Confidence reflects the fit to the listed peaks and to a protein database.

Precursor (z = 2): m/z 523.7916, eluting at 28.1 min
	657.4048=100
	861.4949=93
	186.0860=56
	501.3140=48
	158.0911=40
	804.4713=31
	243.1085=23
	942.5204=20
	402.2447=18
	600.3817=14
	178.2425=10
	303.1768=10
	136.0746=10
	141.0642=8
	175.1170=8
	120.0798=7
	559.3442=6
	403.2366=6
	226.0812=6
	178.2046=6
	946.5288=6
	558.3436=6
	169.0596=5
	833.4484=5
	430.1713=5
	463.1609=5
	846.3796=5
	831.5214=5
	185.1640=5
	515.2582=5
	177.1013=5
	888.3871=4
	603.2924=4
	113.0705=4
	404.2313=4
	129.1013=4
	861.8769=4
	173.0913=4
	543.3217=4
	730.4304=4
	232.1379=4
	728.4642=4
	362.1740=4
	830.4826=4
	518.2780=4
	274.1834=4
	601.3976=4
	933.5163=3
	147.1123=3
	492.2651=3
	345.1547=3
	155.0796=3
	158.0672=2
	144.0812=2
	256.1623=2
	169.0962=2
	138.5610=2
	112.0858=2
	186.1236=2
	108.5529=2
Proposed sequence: NAGFGVVVAGR [99%]
PTMs: none
Chemical formula: C46H75N15O13
Monoisotopic mass: 1045.5669 Da
Cleavages seen: 9 of 10
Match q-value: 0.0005
Measured neutral mass: 1045.569 Da
Fragment annotation: 175.1170: y1 +R; 232.1379: y2 +G; 303.1768: y3 +A; 402.2447: y4 +V; 501.3140: y5 +V; 600.3817: y6 +V; 657.4048: y7 +G; 804.4713: y8 +F; 861.4949: y9 +G; 186.0860: b2 +NA; 243.1085: b3 +G; 169.0596: b2-NH3; 226.0812: b3-NH3; 430.1713: b5-NH3; 158.0911: a2; 403.2366: int FGVV; 112.0858: Imm-R-NH3; 120.0798: Imm-F

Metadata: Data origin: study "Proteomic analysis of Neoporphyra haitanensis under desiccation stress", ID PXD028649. Biological source: Pyropia haitanensis. Experimental condition: material: thalli; treatment: desiccation to 5% relative water content. Digest: trypsin. The instrument was Orbitrap Fusion Lumos, and the fragmentation method was HCD.